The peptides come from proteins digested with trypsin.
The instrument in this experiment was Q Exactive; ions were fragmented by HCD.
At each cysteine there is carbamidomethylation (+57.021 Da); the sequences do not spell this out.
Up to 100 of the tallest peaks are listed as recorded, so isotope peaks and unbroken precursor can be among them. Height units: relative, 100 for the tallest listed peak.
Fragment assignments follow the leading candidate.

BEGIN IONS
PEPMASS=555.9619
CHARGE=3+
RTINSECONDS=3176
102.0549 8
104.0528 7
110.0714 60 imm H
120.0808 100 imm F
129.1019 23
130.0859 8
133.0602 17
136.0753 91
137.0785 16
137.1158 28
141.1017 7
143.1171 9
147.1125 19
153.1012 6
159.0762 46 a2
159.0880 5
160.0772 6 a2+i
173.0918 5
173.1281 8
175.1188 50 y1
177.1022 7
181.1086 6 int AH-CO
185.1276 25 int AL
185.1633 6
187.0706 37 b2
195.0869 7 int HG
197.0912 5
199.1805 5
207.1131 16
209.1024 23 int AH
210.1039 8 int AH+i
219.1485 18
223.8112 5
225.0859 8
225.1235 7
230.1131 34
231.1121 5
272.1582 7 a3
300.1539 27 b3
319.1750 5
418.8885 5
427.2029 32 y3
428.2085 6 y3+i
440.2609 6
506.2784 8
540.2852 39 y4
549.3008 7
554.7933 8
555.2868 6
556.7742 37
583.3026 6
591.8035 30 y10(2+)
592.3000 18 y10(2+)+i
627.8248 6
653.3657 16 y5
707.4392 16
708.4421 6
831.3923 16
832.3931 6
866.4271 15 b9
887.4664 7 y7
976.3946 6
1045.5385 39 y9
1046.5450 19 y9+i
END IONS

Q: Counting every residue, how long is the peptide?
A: Residue count: 15.

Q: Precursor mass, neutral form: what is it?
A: Computed: 1664.864 Da. Method: (m/z − 1.00728) × 3.

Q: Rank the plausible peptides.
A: DALLAHGTSFLLHDR (99%)

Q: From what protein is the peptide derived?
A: DNA-directed RNA polymerase I subunit RPA2 (POLR1B, Q9H9Y6), residues 1043 to 1057.